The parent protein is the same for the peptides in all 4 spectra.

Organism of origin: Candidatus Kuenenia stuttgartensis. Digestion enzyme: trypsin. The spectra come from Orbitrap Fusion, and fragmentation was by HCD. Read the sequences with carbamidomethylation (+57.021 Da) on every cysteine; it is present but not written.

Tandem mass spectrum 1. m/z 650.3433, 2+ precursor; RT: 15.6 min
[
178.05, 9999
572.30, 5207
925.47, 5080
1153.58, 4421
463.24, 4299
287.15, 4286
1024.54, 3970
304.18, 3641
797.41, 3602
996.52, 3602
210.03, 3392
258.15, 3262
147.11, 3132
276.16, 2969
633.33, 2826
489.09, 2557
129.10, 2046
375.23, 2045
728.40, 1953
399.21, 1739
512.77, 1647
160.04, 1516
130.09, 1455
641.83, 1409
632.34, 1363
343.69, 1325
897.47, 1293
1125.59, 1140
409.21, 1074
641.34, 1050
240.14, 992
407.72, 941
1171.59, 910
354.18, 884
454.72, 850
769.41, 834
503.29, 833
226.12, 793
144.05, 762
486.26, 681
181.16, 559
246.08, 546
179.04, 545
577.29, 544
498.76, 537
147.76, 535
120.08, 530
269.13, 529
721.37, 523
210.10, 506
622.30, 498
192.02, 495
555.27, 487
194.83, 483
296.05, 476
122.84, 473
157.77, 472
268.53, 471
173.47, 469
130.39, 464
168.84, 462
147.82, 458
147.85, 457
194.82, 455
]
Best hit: FRPGNPQQVEK
Chance of being right: 99%
Fragment annotation:
[
178.05, 9999 [?]
572.30, 5207 [b5]
925.47, 5080 [b8]
1153.58, 4421 [b10]
463.24, 4299 [b8 2+]
287.15, 4286 [b2-NH3]
1024.54, 3970 [b9]
304.18, 3641 [b2]
797.41, 3602 [b7]
996.52, 3602 [y9]
210.03, 3392 [?]
258.15, 3262 [y2-H2O]
147.11, 3132 [y1]
276.16, 2969 [y2]
633.33, 2826 [?]
489.09, 2557 [?]
129.10, 2046 [y1-H2O]
375.23, 2045 [y3]
728.40, 1953 [y6]
399.21, 1739 [b7 2+]
512.77, 1647 [b9 2+]
160.04, 1516 [?]
130.09, 1455 [y1-NH3]
641.83, 1409 [parent-NH3 2+]
632.34, 1363 [?]
343.69, 1325 [?]
897.47, 1293 [a8]
1125.59, 1140 [a10]
409.21, 1074 [?]
641.34, 1050 [parent-H2O 2+]
240.14, 992 [?]
407.72, 941 [?]
1171.59, 910 [?]
354.18, 884 [internal-PQQ]
454.72, 850 [b8-NH3 2+]
769.41, 834 [a7]
503.29, 833 [y4]
226.12, 793 [internal-PQ]
144.05, 762 [?]
486.26, 681 [y4-NH3]
181.16, 559 [?]
246.08, 546 [?]
179.04, 545 [?]
577.29, 544 [b10 2+]
498.76, 537 [y9 2+]
147.76, 535 [?]
120.08, 530 [Imm-F]
269.13, 529 [internal-PGN]
721.37, 523 [?]
210.10, 506 [?]
622.30, 498 [internal-PGNPQQ]
192.02, 495 [?]
555.27, 487 [b5-NH3]
194.83, 483 [?]
296.05, 476 [?]
122.84, 473 [?]
157.77, 472 [?]
268.53, 471 [?]
173.47, 469 [?]
130.39, 464 [?]
168.84, 462 [?]
147.82, 458 [?]
147.85, 457 [?]
194.82, 455 [?]
]

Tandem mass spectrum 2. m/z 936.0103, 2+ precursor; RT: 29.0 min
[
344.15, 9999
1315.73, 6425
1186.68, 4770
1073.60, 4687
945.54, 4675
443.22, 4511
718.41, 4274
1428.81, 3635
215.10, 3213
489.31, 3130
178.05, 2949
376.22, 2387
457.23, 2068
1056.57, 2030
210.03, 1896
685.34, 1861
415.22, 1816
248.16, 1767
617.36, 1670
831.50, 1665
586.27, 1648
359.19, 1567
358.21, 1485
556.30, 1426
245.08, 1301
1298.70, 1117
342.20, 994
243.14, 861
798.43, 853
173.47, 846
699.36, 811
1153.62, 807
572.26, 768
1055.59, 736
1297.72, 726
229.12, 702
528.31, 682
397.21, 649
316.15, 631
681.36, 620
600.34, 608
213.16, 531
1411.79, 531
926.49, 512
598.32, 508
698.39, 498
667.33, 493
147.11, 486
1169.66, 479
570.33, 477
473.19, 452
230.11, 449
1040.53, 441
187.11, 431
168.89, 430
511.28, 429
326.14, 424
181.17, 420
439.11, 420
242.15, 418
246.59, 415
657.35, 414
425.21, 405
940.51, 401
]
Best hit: VDEVIELQNLTQIQTK
Chance of being right: 99%
Fragment annotation:
[
344.15, 9999 [b3]
1315.73, 6425 [y11]
1186.68, 4770 [y10]
1073.60, 4687 [y9]
945.54, 4675 [y8]
443.22, 4511 [b4]
718.41, 4274 [y6]
1428.81, 3635 [y12]
215.10, 3213 [b2]
489.31, 3130 [y4]
178.05, 2949 [?]
376.22, 2387 [y3]
457.23, 2068 [internal-DEVI]
1056.57, 2030 [y9-NH3]
210.03, 1896 [?]
685.34, 1861 [b6]
415.22, 1816 [a4]
248.16, 1767 [y2]
617.36, 1670 [y5]
831.50, 1665 [y7]
586.27, 1648 [?]
359.19, 1567 [y3-NH3]
358.21, 1485 [y3-H2O]
556.30, 1426 [b5]
245.08, 1301 [internal-DE]
1298.70, 1117 [y11-NH3]
342.20, 994 [internal-EVI]
243.14, 861 [internal-IE]
798.43, 853 [b7]
173.47, 846 [?]
699.36, 811 [?]
1153.62, 807 [b10]
572.26, 768 [?]
1055.59, 736 [y9-H2O]
1297.72, 726 [y11-H2O]
229.12, 702 [internal-EV]
528.31, 682 [a5]
397.21, 649 [?]
316.15, 631 [a3]
681.36, 620 [?]
600.34, 608 [y5-NH3]
213.16, 531 [internal-VI]
1411.79, 531 [y12-NH3]
926.49, 512 [b8]
598.32, 508 [?]
698.39, 498 [?]
667.33, 493 [b6-H2O]
147.11, 486 [y1]
1169.66, 479 [y10-NH3]
570.33, 477 [?]
473.19, 452 [?]
230.11, 449 [internal-TQ]
1040.53, 441 [b9]
187.11, 431 [a2]
168.89, 430 [?]
511.28, 429 [?]
326.14, 424 [b3-H2O]
181.17, 420 [?]
439.11, 420 [?]
242.15, 418 [internal-LQ]
246.59, 415 [?]
657.35, 414 [a6]
425.21, 405 [b4-H2O]
940.51, 401 [?]
]

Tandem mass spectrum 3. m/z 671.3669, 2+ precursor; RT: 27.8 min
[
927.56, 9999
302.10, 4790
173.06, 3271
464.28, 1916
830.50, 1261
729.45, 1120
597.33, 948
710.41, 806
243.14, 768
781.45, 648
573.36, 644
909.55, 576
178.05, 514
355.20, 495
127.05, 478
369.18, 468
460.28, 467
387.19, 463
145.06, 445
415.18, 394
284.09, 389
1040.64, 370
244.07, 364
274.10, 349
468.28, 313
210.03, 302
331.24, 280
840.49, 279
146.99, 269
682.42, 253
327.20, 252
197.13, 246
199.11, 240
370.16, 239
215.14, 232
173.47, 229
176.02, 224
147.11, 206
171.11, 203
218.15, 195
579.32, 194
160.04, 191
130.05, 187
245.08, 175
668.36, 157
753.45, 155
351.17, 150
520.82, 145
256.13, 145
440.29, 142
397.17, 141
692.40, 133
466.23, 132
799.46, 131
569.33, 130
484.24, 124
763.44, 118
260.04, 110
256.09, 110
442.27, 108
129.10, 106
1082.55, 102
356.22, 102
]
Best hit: GDELPTGVLELAK
Chance of being right: 99%
Fragment annotation:
[
927.56, 9999 [y9]
302.10, 4790 [b3]
173.06, 3271 [b2]
464.28, 1916 [y9 2+]
830.50, 1261 [y8]
729.45, 1120 [y7]
597.33, 948 [internal-PTGVLE]
710.41, 806 [?]
243.14, 768 [internal-EL]
781.45, 648 [?]
573.36, 644 [y5]
909.55, 576 [y9-H2O]
178.05, 514 [?]
355.20, 495 [internal-PTGV]
127.05, 478 [?]
369.18, 468 [?]
460.28, 467 [y4]
387.19, 463 [a4]
145.06, 445 [a2]
415.18, 394 [b4]
284.09, 389 [b3-H2O]
1040.64, 370 [y10]
244.07, 364 [?]
274.10, 349 [a3]
468.28, 313 [internal-PTGVL]
210.03, 302 [?]
331.24, 280 [y3]
840.49, 279 [?]
146.99, 269 [?]
682.42, 253 [?]
327.20, 252 [?]
197.13, 246 [?]
199.11, 240 [internal-PT]
370.16, 239 [?]
215.14, 232 [internal-EL-CO]
173.47, 229 [?]
176.02, 224 [?]
147.11, 206 [y1]
171.11, 203 [internal-PT-CO]
218.15, 195 [y2]
579.32, 194 [?]
160.04, 191 [?]
130.05, 187 [?]
245.08, 175 [internal-DE]
668.36, 157 [?]
753.45, 155 [?]
351.17, 150 [?]
520.82, 145 [y10 2+]
256.13, 145 [internal-PTG]
440.29, 142 [?]
397.17, 141 [b4-H2O]
692.40, 133 [?]
466.23, 132 [?]
799.46, 131 [?]
569.33, 130 [?]
484.24, 124 [?]
763.44, 118 [?]
260.04, 110 [?]
256.09, 110 [?]
442.27, 108 [y4-H2O]
129.10, 106 [y1-H2O]
1082.55, 102 [?]
356.22, 102 [internal-LEL]
]

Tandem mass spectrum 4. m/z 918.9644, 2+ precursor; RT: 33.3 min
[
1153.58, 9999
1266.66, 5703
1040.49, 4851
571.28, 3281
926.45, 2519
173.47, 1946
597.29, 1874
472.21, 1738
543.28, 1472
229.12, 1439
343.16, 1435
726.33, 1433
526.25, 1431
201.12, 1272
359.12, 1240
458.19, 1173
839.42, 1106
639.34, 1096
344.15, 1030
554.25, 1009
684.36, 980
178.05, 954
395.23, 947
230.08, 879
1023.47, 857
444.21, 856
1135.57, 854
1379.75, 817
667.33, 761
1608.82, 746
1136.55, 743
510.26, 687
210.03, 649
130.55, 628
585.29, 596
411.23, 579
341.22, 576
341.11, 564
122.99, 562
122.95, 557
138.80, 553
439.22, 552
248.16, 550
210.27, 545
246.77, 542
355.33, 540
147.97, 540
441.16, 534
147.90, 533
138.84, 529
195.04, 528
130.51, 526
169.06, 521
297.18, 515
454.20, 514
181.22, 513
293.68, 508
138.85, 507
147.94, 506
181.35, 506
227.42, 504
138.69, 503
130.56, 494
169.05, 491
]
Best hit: VEDNLILNSLESDFTK
Chance of being right: 99%
Fragment annotation:
[
1153.58, 9999 [y10]
1266.66, 5703 [y11]
1040.49, 4851 [y9]
571.28, 3281 [b5]
926.45, 2519 [y8]
173.47, 1946 [?]
597.29, 1874 [y5]
472.21, 1738 [internal-EDNL]
543.28, 1472 [a5]
229.12, 1439 [b2]
343.16, 1435 [internal-DNL]
726.33, 1433 [y6]
526.25, 1431 [?]
201.12, 1272 [a2]
359.12, 1240 [internal-EDN]
458.19, 1173 [b4]
839.42, 1106 [y7]
639.34, 1096 [?]
344.15, 1030 [b3]
554.25, 1009 [b5-NH3]
684.36, 980 [b6]
178.05, 954 [?]
395.23, 947 [y3]
230.08, 879 [internal-DN]
1023.47, 857 [y9-NH3]
444.21, 856 [internal-NSLE]
1135.57, 854 [y10-H2O]
1379.75, 817 [y12]
667.33, 761 [b6-NH3]
1608.82, 746 [y14]
1136.55, 743 [y10-NH3]
510.26, 687 [y4]
210.03, 649 [?]
130.55, 628 [?]
585.29, 596 [?]
411.23, 579 [?]
341.22, 576 [internal-NLI]
341.11, 564 [internal-EDN-H2O]
122.99, 562 [?]
122.95, 557 [?]
138.80, 553 [?]
439.22, 552 [?]
248.16, 550 [y2]
210.27, 545 [?]
246.77, 542 [?]
355.33, 540 [?]
147.97, 540 [?]
441.16, 534 [b4-NH3]
147.90, 533 [?]
138.84, 529 [?]
195.04, 528 [?]
130.51, 526 [?]
169.06, 521 [?]
297.18, 515 [?]
454.20, 514 [?]
181.22, 513 [?]
293.68, 508 [?]
138.85, 507 [?]
147.94, 506 [?]
181.35, 506 [?]
227.42, 504 [?]
138.69, 503 [?]
130.56, 494 [?]
169.05, 491 [?]
]

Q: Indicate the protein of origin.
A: DNA-directed RNA polymerase subunit beta (rpoB, Q1Q128, Kuenenia stuttgartiensis).

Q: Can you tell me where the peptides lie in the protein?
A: VDEVIELQNLTQIQTK (9-24), VEDNLILNSLESDFTK (272-287), FRPGNPQQVEK (300-310), GDELPTGVLELAK (974-986).

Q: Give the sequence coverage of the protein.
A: The covered part amounts to 56 of 1230 residues (5%).